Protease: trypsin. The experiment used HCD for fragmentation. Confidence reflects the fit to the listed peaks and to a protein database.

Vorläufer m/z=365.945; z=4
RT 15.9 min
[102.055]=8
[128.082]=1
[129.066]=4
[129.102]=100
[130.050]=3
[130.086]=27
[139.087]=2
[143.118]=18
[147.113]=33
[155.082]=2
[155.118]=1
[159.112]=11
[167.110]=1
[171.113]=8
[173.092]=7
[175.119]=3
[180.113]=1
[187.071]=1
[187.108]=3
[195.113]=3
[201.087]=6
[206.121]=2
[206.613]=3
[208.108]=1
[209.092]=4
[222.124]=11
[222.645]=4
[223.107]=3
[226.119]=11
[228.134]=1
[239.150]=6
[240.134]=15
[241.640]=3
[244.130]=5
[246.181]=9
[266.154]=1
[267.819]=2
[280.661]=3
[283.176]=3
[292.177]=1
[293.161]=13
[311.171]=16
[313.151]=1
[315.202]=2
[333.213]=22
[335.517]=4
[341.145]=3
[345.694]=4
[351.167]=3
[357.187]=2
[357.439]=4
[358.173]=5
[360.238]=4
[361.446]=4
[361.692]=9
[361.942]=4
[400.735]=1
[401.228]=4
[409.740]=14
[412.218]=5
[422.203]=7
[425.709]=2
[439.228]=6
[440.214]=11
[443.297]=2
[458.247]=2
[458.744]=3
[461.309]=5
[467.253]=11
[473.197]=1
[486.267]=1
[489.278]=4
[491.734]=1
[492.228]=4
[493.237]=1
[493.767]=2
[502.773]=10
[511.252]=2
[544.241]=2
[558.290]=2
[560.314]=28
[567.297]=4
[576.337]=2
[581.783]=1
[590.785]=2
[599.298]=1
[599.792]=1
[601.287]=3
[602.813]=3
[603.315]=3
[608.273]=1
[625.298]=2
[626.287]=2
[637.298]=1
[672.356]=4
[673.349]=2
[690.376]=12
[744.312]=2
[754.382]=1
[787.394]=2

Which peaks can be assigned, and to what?
102.06: E immonium
129.10: y1-H2O
130.09: y1-NH3
147.11: y1
159.11: int. SV-CO
167.11: y3^2
173.09: int. AE-CO
187.07: int. AD
187.11: int. SV
201.09: int. AE
222.65: y4-NH3^2
239.15: b2-H2O
240.13: b2-NH3
244.13: int. DK
246.18: y2
311.17: b3-NH3
313.15: b6-H2O^2
315.20: y3-H2O
333.21: y3
335.52: y9^3
345.69: y6^2
358.17: int. DKN
361.45: p-H2O^4
361.69: p-NH3^4
361.94: p-NH3^4 iso1
400.74: y7-H2O^2
401.23: y7-NH3^2
409.74: y7^2
439.23: b4-H2O
440.21: b4-NH3
443.30: y4-H2O
458.25: y8-H2O^2
458.74: y8-NH3^2
461.31: y4
467.25: y8^2
473.20: int. DKND
486.27: int. KNDK
491.73: b9-H2O^2
492.23: b9-NH3^2
493.77: y9-H2O^2
502.77: y9^2
511.25: b5-NH3
558.29: y10-H2O^2
567.30: y10^2
576.34: y5
599.30: b11-H2O^2
599.79: b11-NH3^2
602.81: y11^2
603.32: y11^2 iso1
625.30: b6-H2O
673.35: y6-NH3
690.38: y6

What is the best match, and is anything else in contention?
1. QKAEADKNDKSVK [90%]

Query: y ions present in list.
y1, y2, y3, y4, y5, y6, y7, y8, y9, y10 and y11.

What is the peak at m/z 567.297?
That peak, m/z 567.297, is y10^2: the last 10 residues (EADKNDKSVK), charge 2+.

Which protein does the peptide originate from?
Heat shock protein HSP 90-alpha (HSP90AA1, P07900), residues 648 to 660.

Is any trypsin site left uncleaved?
3; cleavage was missed after K2, K7 and K10.